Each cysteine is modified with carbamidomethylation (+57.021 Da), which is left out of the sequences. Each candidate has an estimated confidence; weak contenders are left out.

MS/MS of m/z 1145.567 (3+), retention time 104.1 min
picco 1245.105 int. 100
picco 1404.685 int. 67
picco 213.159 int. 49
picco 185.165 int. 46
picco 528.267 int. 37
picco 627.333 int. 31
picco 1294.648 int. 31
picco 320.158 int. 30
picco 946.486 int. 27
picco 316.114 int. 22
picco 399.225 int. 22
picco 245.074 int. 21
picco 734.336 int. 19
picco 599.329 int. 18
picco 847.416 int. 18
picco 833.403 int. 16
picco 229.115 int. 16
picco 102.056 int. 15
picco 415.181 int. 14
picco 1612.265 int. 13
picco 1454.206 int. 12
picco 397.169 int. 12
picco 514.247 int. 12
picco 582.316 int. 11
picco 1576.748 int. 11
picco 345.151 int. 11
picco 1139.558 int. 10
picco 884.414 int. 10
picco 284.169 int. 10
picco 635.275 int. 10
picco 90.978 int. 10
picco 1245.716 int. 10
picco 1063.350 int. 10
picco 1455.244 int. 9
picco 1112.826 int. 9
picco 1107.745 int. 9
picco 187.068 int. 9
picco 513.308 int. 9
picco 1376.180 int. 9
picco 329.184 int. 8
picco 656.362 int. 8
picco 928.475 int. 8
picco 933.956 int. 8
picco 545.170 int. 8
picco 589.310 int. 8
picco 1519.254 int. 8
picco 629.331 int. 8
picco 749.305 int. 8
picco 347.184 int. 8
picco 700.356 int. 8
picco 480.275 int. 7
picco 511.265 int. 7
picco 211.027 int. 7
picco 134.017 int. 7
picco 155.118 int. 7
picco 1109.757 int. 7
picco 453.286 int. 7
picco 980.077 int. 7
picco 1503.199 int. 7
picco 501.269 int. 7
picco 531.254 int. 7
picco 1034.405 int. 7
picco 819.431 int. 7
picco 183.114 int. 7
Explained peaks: 102.056: immonium E | 185.165: a2 | 213.159: b2 | 245.074: internal DE | 316.114: internal ADE | 320.158: internal VGY | 329.184: y3-H2O | 399.225: b4 | 415.181: internal VADE | 528.267: b5 | 589.310: y5 | 627.333: b6 | 847.416: b8 | 928.475: b9-H2O | 946.486: b9 | 1139.558: prec-H2O^3 | 1245.105: y22^2 | 1294.648: y23^2 | 1376.180: y24^2 | 1404.685: y25^2 | 1454.206: y26^2
Best candidate: IVADEVGYVPLSEDTQQEMLDKLNSAIEEAK
ID confidence: 0.90
Alternative assignments: none
Share of listed intensity explained: 59%
Cleavages seen: 8 of 30
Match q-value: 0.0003
Protein's organism: Haloferax mediterranei
Precursor neutral mass: 3433.679 Da
Order not fixed by the main ion series: I1-V2, A3-D4, P10-A26, I27-K31

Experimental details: Sample origin: Haloferax mediterranei ATCC 33500. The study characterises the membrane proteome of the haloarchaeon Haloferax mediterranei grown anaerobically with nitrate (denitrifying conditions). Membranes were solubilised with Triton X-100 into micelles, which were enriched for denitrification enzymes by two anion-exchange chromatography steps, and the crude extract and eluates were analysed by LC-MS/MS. The sample was digested using trypsin. Fragmentation technique: CID.